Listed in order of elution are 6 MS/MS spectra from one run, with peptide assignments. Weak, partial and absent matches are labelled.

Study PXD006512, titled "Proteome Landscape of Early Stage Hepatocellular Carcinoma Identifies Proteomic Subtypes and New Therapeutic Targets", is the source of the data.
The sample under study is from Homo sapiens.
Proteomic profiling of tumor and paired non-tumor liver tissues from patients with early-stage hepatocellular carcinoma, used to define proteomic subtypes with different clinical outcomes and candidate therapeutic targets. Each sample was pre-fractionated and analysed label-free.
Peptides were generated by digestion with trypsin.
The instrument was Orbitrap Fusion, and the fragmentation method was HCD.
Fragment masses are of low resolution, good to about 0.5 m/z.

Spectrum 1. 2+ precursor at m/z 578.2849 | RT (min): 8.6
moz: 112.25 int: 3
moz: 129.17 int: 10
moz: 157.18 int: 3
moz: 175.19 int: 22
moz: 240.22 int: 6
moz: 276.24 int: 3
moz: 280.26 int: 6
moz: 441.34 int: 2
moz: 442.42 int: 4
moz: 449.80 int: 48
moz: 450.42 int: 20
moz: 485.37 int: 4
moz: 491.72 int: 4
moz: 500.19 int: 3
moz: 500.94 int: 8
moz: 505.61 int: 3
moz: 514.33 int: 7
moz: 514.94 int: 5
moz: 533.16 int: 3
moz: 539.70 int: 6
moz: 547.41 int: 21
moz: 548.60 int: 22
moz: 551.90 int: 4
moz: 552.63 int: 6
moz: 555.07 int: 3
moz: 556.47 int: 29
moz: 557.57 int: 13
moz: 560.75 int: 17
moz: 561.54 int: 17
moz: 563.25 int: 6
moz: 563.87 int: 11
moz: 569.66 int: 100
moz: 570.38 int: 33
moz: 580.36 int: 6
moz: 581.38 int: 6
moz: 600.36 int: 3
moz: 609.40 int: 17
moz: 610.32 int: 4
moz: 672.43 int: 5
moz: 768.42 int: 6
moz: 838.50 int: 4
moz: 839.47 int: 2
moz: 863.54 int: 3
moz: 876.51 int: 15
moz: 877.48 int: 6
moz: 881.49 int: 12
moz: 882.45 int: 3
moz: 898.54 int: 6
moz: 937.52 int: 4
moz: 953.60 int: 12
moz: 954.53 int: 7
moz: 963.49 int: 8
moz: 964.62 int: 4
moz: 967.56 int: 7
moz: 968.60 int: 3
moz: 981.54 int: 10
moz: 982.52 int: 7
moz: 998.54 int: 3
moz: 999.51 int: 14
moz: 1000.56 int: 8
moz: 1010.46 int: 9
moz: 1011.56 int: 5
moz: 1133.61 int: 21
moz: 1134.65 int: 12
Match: KELSEPSSTR and a sodium ion in place of a proton (+21.982 Da), position not fixed by the fragments
How sure: 0.90
Labelled peaks:
moz: 112.25 int: 3 ion: ?
moz: 129.17 int: 10 ion: ?
moz: 157.18 int: 3 ion: y1-H2O
moz: 175.19 int: 22 ion: y1
moz: 240.22 int: 6 ion: ?
moz: 276.24 int: 3 ion: y2
moz: 280.26 int: 6 ion: b2
moz: 441.34 int: 2 ion: ?
moz: 442.42 int: 4 ion: ?
moz: 449.80 int: 48 ion: ?
moz: 450.42 int: 20 ion: y4
moz: 485.37 int: 4 ion: ?
moz: 491.72 int: 4 ion: ?
moz: 500.19 int: 3 ion: ?
moz: 500.94 int: 8 ion: ?
moz: 505.61 int: 3 ion: ?
moz: 514.33 int: 7 ion: y9(2+)
moz: 514.94 int: 5 ion: ?
moz: 533.16 int: 3 ion: ?
moz: 539.70 int: 6 ion: ?
moz: 547.41 int: 21 ion: y5
moz: 548.60 int: 22 ion: ?
moz: 551.90 int: 4 ion: ?
moz: 552.63 int: 6 ion: ?
moz: 555.07 int: 3 ion: ?
moz: 556.47 int: 29 ion: ?
moz: 557.57 int: 13 ion: ?
moz: 560.75 int: 17 ion: ?
moz: 561.54 int: 17 ion: ?
moz: 563.25 int: 6 ion: ?
moz: 563.87 int: 11 ion: ?
moz: 569.66 int: 100 ion: parent-H2O(2+)
moz: 570.38 int: 33 ion: ?
moz: 580.36 int: 6 ion: ?
moz: 581.38 int: 6 ion: ?
moz: 600.36 int: 3 ion: ?
moz: 609.40 int: 17 ion: b5
moz: 610.32 int: 4 ion: b5 isotope
moz: 672.43 int: 5 ion: ?
moz: 768.42 int: 6 ion: ?
moz: 838.50 int: 4 ion: ?
moz: 839.47 int: 2 ion: ?
moz: 863.54 int: 3 ion: b8-NH3
moz: 876.51 int: 15 ion: y8
moz: 877.48 int: 6 ion: y8 isotope
moz: 881.49 int: 12 ion: ?
moz: 882.45 int: 3 ion: ?
moz: 898.54 int: 6 ion: ?
moz: 937.52 int: 4 ion: ?
moz: 953.60 int: 12 ion: ?
moz: 954.53 int: 7 ion: ?
moz: 963.49 int: 8 ion: b9-H2O
moz: 964.62 int: 4 ion: ?
moz: 967.56 int: 7 ion: ?
moz: 968.60 int: 3 ion: ?
moz: 981.54 int: 10 ion: b9
moz: 982.52 int: 7 ion: b9 isotope
moz: 998.54 int: 3 ion: ?
moz: 999.51 int: 14 ion: ?
moz: 1000.56 int: 8 ion: ?
moz: 1010.46 int: 9 ion: y9-NH3
moz: 1011.56 int: 5 ion: y9-NH3 isotope
moz: 1133.61 int: 21 ion: ?
moz: 1134.65 int: 12 ion: ?

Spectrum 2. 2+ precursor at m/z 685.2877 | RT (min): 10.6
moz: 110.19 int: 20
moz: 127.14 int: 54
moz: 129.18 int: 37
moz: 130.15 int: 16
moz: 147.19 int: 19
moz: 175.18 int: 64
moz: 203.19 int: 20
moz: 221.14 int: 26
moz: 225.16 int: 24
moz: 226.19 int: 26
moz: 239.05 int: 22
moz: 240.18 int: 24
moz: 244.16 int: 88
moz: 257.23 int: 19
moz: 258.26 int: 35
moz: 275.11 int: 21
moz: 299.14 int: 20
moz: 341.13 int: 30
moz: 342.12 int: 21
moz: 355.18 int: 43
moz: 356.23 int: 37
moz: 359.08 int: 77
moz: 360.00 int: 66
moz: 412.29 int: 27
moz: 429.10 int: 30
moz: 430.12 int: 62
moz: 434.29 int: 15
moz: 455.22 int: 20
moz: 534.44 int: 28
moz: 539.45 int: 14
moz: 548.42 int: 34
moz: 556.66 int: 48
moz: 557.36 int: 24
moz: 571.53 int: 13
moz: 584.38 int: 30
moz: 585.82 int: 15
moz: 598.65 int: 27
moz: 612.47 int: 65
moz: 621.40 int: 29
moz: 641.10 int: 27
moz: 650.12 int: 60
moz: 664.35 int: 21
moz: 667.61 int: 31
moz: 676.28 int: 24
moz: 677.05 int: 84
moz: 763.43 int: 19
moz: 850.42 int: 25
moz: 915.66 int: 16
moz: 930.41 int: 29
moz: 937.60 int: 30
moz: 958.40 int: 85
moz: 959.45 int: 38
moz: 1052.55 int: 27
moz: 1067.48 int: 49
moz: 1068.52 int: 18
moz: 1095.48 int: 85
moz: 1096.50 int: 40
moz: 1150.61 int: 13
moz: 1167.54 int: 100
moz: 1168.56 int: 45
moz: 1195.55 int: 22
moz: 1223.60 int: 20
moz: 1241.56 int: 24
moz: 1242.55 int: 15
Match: no reliable match

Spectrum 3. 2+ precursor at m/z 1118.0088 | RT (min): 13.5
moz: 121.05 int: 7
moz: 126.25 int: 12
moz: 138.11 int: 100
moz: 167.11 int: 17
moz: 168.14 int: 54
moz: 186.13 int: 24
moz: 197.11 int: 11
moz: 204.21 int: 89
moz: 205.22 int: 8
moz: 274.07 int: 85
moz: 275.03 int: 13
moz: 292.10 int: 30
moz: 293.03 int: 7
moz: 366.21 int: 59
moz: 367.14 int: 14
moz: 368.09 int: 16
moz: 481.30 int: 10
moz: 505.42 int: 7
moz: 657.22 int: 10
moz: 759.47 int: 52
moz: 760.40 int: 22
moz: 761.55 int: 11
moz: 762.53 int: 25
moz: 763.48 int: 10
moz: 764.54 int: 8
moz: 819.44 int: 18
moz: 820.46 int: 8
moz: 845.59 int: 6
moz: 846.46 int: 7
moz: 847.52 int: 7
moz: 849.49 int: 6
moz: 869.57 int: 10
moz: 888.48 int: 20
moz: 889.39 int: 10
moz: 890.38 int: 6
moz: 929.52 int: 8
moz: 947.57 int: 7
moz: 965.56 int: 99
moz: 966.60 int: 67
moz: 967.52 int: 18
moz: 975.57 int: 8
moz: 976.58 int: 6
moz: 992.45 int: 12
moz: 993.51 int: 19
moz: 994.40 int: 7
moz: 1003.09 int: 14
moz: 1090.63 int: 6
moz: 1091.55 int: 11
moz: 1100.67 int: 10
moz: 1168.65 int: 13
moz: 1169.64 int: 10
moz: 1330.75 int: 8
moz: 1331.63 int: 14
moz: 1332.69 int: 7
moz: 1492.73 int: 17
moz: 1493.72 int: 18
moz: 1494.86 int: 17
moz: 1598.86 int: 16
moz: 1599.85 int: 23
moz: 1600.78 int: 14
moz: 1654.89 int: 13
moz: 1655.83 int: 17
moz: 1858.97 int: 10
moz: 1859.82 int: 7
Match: TEHLASSSEDSTTPSAQTQEK at M+1
How sure: 0.50
Not ruled out: other, 0.50
Labelled peaks:
moz: 121.05 int: 7 ion: ?
moz: 126.25 int: 12 ion: ?
moz: 138.11 int: 100 ion: ?
moz: 167.11 int: 17 ion: ?
moz: 168.14 int: 54 ion: ?
moz: 186.13 int: 24 ion: ?
moz: 197.11 int: 11 ion: ?
moz: 204.21 int: 89 ion: ?
moz: 205.22 int: 8 ion: ?
moz: 274.07 int: 85 ion: ?
moz: 275.03 int: 13 ion: ?
moz: 292.10 int: 30 ion: ?
moz: 293.03 int: 7 ion: ?
moz: 366.21 int: 59 ion: ?
moz: 367.14 int: 14 ion: ?
moz: 368.09 int: 16 ion: b3
moz: 481.30 int: 10 ion: b4
moz: 505.42 int: 7 ion: y4
moz: 657.22 int: 10 ion: ?
moz: 759.47 int: 52 ion: ?
moz: 760.40 int: 22 ion: ?
moz: 761.55 int: 11 ion: ?
moz: 762.53 int: 25 ion: ?
moz: 763.48 int: 10 ion: ?
moz: 764.54 int: 8 ion: ?
moz: 819.44 int: 18 ion: ?
moz: 820.46 int: 8 ion: ?
moz: 845.59 int: 6 ion: ?
moz: 846.46 int: 7 ion: ?
moz: 847.52 int: 7 ion: ?
moz: 849.49 int: 6 ion: ?
moz: 869.57 int: 10 ion: ?
moz: 888.48 int: 20 ion: y8
moz: 889.39 int: 10 ion: y8 isotope
moz: 890.38 int: 6 ion: ?
moz: 929.52 int: 8 ion: ?
moz: 947.57 int: 7 ion: ?
moz: 965.56 int: 99 ion: ?
moz: 966.60 int: 67 ion: ?
moz: 967.52 int: 18 ion: ?
moz: 975.57 int: 8 ion: ?
moz: 976.58 int: 6 ion: ?
moz: 992.45 int: 12 ion: ?
moz: 993.51 int: 19 ion: y19-H2O(2+)
moz: 994.40 int: 7 ion: ?
moz: 1003.09 int: 14 ion: ?
moz: 1090.63 int: 6 ion: y10
moz: 1091.55 int: 11 ion: ?
moz: 1100.67 int: 10 ion: ?
moz: 1168.65 int: 13 ion: ?
moz: 1169.64 int: 10 ion: ?
moz: 1330.75 int: 8 ion: ?
moz: 1331.63 int: 14 ion: ?
moz: 1332.69 int: 7 ion: ?
moz: 1492.73 int: 17 ion: ?
moz: 1493.72 int: 18 ion: ?
moz: 1494.86 int: 17 ion: ?
moz: 1598.86 int: 16 ion: ?
moz: 1599.85 int: 23 ion: ?
moz: 1600.78 int: 14 ion: ?
moz: 1654.89 int: 13 ion: ?
moz: 1655.83 int: 17 ion: ?
moz: 1858.97 int: 10 ion: ?
moz: 1859.82 int: 7 ion: ?

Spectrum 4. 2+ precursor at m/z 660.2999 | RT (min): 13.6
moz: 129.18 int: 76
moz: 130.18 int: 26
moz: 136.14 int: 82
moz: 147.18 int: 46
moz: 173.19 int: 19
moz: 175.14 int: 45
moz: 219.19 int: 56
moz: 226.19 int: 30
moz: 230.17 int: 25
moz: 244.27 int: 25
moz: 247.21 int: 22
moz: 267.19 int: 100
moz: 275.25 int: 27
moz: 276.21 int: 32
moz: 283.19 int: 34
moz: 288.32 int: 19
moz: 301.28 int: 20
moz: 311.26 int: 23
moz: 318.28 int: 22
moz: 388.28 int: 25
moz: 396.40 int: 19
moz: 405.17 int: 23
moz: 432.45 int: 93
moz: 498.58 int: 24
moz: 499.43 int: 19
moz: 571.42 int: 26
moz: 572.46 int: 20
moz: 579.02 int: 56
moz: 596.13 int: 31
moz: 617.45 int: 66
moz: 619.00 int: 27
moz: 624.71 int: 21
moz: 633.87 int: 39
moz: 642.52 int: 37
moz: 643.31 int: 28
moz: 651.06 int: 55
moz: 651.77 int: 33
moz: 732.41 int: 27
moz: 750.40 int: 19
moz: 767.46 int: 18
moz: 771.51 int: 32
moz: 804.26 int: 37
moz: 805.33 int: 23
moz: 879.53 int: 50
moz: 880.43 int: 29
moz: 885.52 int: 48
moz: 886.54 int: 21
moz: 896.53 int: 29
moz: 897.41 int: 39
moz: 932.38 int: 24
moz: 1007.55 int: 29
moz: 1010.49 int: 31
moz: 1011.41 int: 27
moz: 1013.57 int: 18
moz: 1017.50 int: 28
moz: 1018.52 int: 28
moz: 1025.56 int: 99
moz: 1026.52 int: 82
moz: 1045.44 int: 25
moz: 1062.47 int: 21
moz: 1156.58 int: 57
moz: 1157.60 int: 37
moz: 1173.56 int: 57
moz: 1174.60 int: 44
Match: YMEENDQLKK, carrying a sodium ion in place of a proton (+21.982 Da) at an undetermined site
How sure: 0.90
Labelled peaks:
moz: 129.18 int: 76 ion: y1-H2O
moz: 130.18 int: 26 ion: ?
moz: 136.14 int: 82 ion: ?
moz: 147.18 int: 46 ion: y1
moz: 173.19 int: 19 ion: ?
moz: 175.14 int: 45 ion: ?
moz: 219.19 int: 56 ion: ?
moz: 226.19 int: 30 ion: ?
moz: 230.17 int: 25 ion: ?
moz: 244.27 int: 25 ion: ?
moz: 247.21 int: 22 ion: ?
moz: 267.19 int: 100 ion: a2
moz: 275.25 int: 27 ion: y2
moz: 276.21 int: 32 ion: ?
moz: 283.19 int: 34 ion: ?
moz: 288.32 int: 19 ion: ?
moz: 301.28 int: 20 ion: ?
moz: 311.26 int: 23 ion: ?
moz: 318.28 int: 22 ion: y5-H2O(2+)
moz: 388.28 int: 25 ion: y3
moz: 396.40 int: 19 ion: ?
moz: 405.17 int: 23 ion: ?
moz: 432.45 int: 93 ion: ?
moz: 498.58 int: 24 ion: ?
moz: 499.43 int: 19 ion: ?
moz: 571.42 int: 26 ion: ?
moz: 572.46 int: 20 ion: ?
moz: 579.02 int: 56 ion: y9(2+)
moz: 596.13 int: 31 ion: ?
moz: 617.45 int: 66 ion: ?
moz: 619.00 int: 27 ion: ?
moz: 624.71 int: 21 ion: ?
moz: 633.87 int: 39 ion: ?
moz: 642.52 int: 37 ion: ?
moz: 643.31 int: 28 ion: ?
moz: 651.06 int: 55 ion: parent-H2O(2+)
moz: 651.77 int: 33 ion: ?
moz: 732.41 int: 27 ion: ?
moz: 750.40 int: 19 ion: y6-NH3
moz: 767.46 int: 18 ion: y6
moz: 771.51 int: 32 ion: ?
moz: 804.26 int: 37 ion: b6
moz: 805.33 int: 23 ion: b6 isotope
moz: 879.53 int: 50 ion: ?
moz: 880.43 int: 29 ion: ?
moz: 885.52 int: 48 ion: ?
moz: 886.54 int: 21 ion: ?
moz: 896.53 int: 29 ion: y7
moz: 897.41 int: 39 ion: ?
moz: 932.38 int: 24 ion: b7
moz: 1007.55 int: 29 ion: y8-H2O
moz: 1010.49 int: 31 ion: ?
moz: 1011.41 int: 27 ion: ?
moz: 1013.57 int: 18 ion: ?
moz: 1017.50 int: 28 ion: a8
moz: 1018.52 int: 28 ion: ?
moz: 1025.56 int: 99 ion: y8
moz: 1026.52 int: 82 ion: y8 isotope
moz: 1045.44 int: 25 ion: b8
moz: 1062.47 int: 21 ion: ?
moz: 1156.58 int: 57 ion: y9
moz: 1157.60 int: 37 ion: y9 isotope
moz: 1173.56 int: 57 ion: b9
moz: 1174.60 int: 44 ion: b9 isotope

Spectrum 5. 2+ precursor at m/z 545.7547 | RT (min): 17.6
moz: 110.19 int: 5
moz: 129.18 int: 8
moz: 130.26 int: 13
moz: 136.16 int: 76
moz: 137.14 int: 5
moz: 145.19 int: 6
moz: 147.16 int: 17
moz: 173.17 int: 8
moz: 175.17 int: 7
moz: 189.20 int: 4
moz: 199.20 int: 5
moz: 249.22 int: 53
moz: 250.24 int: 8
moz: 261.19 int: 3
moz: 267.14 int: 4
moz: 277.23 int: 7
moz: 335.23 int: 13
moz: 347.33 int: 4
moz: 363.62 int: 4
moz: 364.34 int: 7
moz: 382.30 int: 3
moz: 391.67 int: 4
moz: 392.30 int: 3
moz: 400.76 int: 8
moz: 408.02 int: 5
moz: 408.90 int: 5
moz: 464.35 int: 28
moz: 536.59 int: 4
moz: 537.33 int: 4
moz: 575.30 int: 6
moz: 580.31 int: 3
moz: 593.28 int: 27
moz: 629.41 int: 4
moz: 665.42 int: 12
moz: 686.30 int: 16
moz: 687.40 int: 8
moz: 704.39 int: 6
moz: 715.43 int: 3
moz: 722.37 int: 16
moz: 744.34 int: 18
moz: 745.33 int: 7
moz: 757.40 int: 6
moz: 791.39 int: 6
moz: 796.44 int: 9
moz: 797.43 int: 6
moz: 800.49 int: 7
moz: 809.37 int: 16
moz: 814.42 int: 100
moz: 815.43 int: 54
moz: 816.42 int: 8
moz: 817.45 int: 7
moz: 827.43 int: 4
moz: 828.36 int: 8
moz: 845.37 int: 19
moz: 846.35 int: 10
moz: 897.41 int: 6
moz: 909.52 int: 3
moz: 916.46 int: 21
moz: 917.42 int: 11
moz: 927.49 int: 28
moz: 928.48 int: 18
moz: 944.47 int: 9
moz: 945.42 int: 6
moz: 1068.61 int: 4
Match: YLGGTDDTVK with a sodium ion in place of a proton (+21.982 Da) (unlocalised)
How sure: 0.90
Labelled peaks:
moz: 110.19 int: 5 ion: ?
moz: 129.18 int: 8 ion: y1-H2O
moz: 130.26 int: 13 ion: ?
moz: 136.16 int: 76 ion: ?
moz: 137.14 int: 5 ion: ?
moz: 145.19 int: 6 ion: ?
moz: 147.16 int: 17 ion: y1
moz: 173.17 int: 8 ion: ?
moz: 175.17 int: 7 ion: ?
moz: 189.20 int: 4 ion: ?
moz: 199.20 int: 5 ion: ?
moz: 249.22 int: 53 ion: a2
moz: 250.24 int: 8 ion: ?
moz: 261.19 int: 3 ion: ?
moz: 267.14 int: 4 ion: ?
moz: 277.23 int: 7 ion: b2
moz: 335.23 int: 13 ion: ?
moz: 347.33 int: 4 ion: y3
moz: 363.62 int: 4 ion: ?
moz: 364.34 int: 7 ion: ?
moz: 382.30 int: 3 ion: ?
moz: 391.67 int: 4 ion: ?
moz: 392.30 int: 3 ion: ?
moz: 400.76 int: 8 ion: ?
moz: 408.02 int: 5 ion: ?
moz: 408.90 int: 5 ion: ?
moz: 464.35 int: 28 ion: y9(2+) or a5
moz: 536.59 int: 4 ion: ?
moz: 537.33 int: 4 ion: ?
moz: 575.30 int: 6 ion: ?
moz: 580.31 int: 3 ion: ?
moz: 593.28 int: 27 ion: ?
moz: 629.41 int: 4 ion: b6
moz: 665.42 int: 12 ion: ?
moz: 686.30 int: 16 ion: ?
moz: 687.40 int: 8 ion: ?
moz: 704.39 int: 6 ion: ?
moz: 715.43 int: 3 ion: ?
moz: 722.37 int: 16 ion: ?
moz: 744.34 int: 18 ion: b7
moz: 745.33 int: 7 ion: b7 isotope
moz: 757.40 int: 6 ion: y7
moz: 791.39 int: 6 ion: ?
moz: 796.44 int: 9 ion: y8-H2O
moz: 797.43 int: 6 ion: ?
moz: 800.49 int: 7 ion: ?
moz: 809.37 int: 16 ion: ?
moz: 814.42 int: 100 ion: y8
moz: 815.43 int: 54 ion: y8 isotope
moz: 816.42 int: 8 ion: ?
moz: 817.45 int: 7 ion: ?
moz: 827.43 int: 4 ion: b8-H2O
moz: 828.36 int: 8 ion: ?
moz: 845.37 int: 19 ion: b8
moz: 846.35 int: 10 ion: b8 isotope
moz: 897.41 int: 6 ion: ?
moz: 909.52 int: 3 ion: y9-H2O
moz: 916.46 int: 21 ion: a9
moz: 917.42 int: 11 ion: ?
moz: 927.49 int: 28 ion: y9
moz: 928.48 int: 18 ion: y9 isotope
moz: 944.47 int: 9 ion: b9
moz: 945.42 int: 6 ion: b9 isotope
moz: 1068.61 int: 4 ion: ?

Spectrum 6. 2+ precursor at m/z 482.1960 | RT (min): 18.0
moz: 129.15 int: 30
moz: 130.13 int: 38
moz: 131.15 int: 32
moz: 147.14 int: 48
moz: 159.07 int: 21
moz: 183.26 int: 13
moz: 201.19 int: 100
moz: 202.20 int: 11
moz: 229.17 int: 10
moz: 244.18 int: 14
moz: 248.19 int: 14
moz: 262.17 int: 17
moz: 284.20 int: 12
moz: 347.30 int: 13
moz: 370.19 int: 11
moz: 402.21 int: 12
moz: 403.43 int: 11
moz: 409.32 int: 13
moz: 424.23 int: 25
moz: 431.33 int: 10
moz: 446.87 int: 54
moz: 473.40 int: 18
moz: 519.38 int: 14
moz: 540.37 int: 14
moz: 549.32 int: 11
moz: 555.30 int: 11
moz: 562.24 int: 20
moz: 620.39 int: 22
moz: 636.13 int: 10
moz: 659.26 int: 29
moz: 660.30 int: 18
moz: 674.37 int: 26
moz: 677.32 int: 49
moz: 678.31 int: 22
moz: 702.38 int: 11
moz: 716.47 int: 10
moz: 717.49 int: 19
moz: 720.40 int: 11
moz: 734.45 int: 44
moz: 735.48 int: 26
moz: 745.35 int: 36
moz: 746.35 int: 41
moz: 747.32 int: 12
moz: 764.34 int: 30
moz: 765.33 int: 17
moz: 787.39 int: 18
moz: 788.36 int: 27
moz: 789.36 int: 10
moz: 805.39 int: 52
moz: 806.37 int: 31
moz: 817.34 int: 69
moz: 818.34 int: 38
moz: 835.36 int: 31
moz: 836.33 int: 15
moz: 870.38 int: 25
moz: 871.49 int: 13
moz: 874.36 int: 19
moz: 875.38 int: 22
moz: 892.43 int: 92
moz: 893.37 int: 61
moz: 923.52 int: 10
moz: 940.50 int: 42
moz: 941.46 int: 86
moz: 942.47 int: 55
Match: ASQDMFDK, carrying a sodium ion in place of a proton (+21.982 Da) at an undetermined site
How sure: 0.90
Labelled peaks:
moz: 129.15 int: 30 ion: y1-H2O
moz: 130.13 int: 38 ion: ?
moz: 131.15 int: 32 ion: ?
moz: 147.14 int: 48 ion: y1
moz: 159.07 int: 21 ion: b2
moz: 183.26 int: 13 ion: ?
moz: 201.19 int: 100 ion: ?
moz: 202.20 int: 11 ion: ?
moz: 229.17 int: 10 ion: ?
moz: 244.18 int: 14 ion: y2-H2O
moz: 248.19 int: 14 ion: ?
moz: 262.17 int: 17 ion: y2
moz: 284.20 int: 12 ion: ?
moz: 347.30 int: 13 ion: ?
moz: 370.19 int: 11 ion: ?
moz: 402.21 int: 12 ion: ?
moz: 403.43 int: 11 ion: ?
moz: 409.32 int: 13 ion: y3
moz: 424.23 int: 25 ion: b4
moz: 431.33 int: 10 ion: ?
moz: 446.87 int: 54 ion: y7(2+)
moz: 473.40 int: 18 ion: parent-H2O(2+)
moz: 519.38 int: 14 ion: ?
moz: 540.37 int: 14 ion: y4
moz: 549.32 int: 11 ion: ?
moz: 555.30 int: 11 ion: b5
moz: 562.24 int: 20 ion: ?
moz: 620.39 int: 22 ion: ?
moz: 636.13 int: 10 ion: ?
moz: 659.26 int: 29 ion: y5-H2O
moz: 660.30 int: 18 ion: ?
moz: 674.37 int: 26 ion: ?
moz: 677.32 int: 49 ion: y5
moz: 678.31 int: 22 ion: y5 isotope
moz: 702.38 int: 11 ion: b6
moz: 716.47 int: 10 ion: ?
moz: 717.49 int: 19 ion: ?
moz: 720.40 int: 11 ion: ?
moz: 734.45 int: 44 ion: ?
moz: 735.48 int: 26 ion: ?
moz: 745.35 int: 36 ion: ?
moz: 746.35 int: 41 ion: ?
moz: 747.32 int: 12 ion: ?
moz: 764.34 int: 30 ion: ?
moz: 765.33 int: 17 ion: ?
moz: 787.39 int: 18 ion: y6-H2O
moz: 788.36 int: 27 ion: y6-NH3
moz: 789.36 int: 10 ion: y6-NH3 isotope
moz: 805.39 int: 52 ion: y6
moz: 806.37 int: 31 ion: y6 isotope
moz: 817.34 int: 69 ion: b7
moz: 818.34 int: 38 ion: b7 isotope
moz: 835.36 int: 31 ion: ?
moz: 836.33 int: 15 ion: ?
moz: 870.38 int: 25 ion: ?
moz: 871.49 int: 13 ion: ?
moz: 874.36 int: 19 ion: y7-H2O
moz: 875.38 int: 22 ion: y7-NH3
moz: 892.43 int: 92 ion: y7
moz: 893.37 int: 61 ion: y7 isotope
moz: 923.52 int: 10 ion: ?
moz: 940.50 int: 42 ion: ?
moz: 941.46 int: 86 ion: ?
moz: 942.47 int: 55 ion: ?